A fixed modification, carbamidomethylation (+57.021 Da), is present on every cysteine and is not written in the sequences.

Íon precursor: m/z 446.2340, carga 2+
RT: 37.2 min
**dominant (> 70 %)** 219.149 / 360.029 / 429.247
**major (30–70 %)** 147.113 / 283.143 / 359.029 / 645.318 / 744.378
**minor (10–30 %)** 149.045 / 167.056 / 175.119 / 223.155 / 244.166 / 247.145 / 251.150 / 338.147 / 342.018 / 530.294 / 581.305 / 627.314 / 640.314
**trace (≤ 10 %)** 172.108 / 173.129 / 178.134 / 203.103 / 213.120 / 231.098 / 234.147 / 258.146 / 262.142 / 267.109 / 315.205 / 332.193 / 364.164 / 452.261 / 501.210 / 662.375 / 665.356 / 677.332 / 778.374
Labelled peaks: 147.113 -> y1, 332.193 -> y3, 429.247 -> y4, 530.294 -> y5, 645.318 -> y6, 247.145 -> b2, 258.146 -> y2-NH3, 627.314 -> y6-H2O, 219.149 -> a2, 283.143 -> PGQ internal
Candidate: FVDTPGQK
Probability: 0.99
Close rivals: none found
Modified residues: none | Formula: C40H62N10O13 | Calculated monoisotopic mass: 890.4498 Da | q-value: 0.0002 | Neutral mass: 890.453 Da | Order not fixed by the main ion series: F1-V2, G6-Q7

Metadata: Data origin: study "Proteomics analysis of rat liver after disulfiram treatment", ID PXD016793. Derived from Rattus norvegicus. Recorded for this sample: strain: Sprague-Dawley; material: liver; treatment: none (standard diet alone); dose: 0 mg/kg body weight; medium: standard diet; time: 12 weeks. The digesting enzyme was trypsin. Fragmentation was carried out by HCD, with Q Exactive as the instrument.